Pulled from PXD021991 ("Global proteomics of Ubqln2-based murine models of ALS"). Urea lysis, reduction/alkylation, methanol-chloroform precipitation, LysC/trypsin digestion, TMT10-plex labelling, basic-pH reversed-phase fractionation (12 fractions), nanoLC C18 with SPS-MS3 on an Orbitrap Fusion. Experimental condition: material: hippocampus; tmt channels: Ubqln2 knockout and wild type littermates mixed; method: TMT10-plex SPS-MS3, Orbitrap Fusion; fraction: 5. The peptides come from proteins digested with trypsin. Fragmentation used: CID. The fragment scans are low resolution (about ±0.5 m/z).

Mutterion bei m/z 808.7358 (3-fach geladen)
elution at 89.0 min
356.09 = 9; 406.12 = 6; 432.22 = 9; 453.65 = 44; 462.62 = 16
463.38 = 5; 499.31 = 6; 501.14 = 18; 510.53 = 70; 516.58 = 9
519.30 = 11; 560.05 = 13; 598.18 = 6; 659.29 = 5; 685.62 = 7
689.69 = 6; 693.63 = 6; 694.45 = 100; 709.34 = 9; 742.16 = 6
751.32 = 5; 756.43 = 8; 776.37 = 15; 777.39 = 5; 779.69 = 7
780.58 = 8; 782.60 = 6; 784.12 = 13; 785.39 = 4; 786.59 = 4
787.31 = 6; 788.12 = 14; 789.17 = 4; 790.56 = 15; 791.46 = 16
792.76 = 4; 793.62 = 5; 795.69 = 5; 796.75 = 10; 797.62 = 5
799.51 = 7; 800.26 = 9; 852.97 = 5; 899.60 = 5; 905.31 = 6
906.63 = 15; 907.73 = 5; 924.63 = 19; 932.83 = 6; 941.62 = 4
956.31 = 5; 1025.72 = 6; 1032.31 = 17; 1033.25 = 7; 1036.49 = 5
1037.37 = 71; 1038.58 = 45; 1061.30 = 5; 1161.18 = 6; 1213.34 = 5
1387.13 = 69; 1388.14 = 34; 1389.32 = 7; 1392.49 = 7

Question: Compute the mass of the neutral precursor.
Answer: Taking the proton mass 1.00728 off the m/z and then multiplying by 3 gives 2423.186 Da.

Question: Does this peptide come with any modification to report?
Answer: Yep: a TMT 6/10/11-plex tag on the N-terminus and oxidation on M13.

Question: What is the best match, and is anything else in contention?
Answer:
* [TMT6plex]-VGDPPQTLPEEPM[Oxidation]EVQGAER (prob. 99%)

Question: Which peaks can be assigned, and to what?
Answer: 694.45: y12^2+, 1037.37: b8, 501.14: b3, 1032.31: y9, 462.62: b7^2+, 788.12: y7, 560.05: y5, 519.30: b8^2+, 516.58: y9^2+, 432.22: y4, 1392.49: b11, 1033.25: y9 iso1, 598.18: b4, 932.83: b15^2+, 659.29: y6, 789.17: y7 iso1

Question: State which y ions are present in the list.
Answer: y4, y5, y6, y7, y9 and y12.

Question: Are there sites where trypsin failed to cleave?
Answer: No, none.

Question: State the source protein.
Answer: Large proline-rich protein BAG6 (Bag6, Q9Z1R2, Mus musculus), residues 965 to 984.

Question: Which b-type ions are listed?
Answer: b3, b4, b7, b8, b11 and b15.